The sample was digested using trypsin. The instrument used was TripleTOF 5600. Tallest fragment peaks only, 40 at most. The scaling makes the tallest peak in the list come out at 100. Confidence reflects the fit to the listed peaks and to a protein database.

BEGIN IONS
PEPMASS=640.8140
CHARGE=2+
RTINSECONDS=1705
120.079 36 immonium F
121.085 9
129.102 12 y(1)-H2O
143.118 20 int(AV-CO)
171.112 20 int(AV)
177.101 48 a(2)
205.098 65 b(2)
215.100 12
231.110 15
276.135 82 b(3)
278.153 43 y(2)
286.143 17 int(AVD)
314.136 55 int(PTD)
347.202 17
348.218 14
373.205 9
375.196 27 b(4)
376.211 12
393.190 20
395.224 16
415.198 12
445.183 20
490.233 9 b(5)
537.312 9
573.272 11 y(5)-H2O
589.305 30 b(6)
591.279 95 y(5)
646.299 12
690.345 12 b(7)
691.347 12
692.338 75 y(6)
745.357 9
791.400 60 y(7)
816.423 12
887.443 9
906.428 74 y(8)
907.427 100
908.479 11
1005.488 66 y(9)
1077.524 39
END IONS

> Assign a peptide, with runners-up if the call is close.
GFAVDVTPTDMK
Assignment confidence: near certain, 99%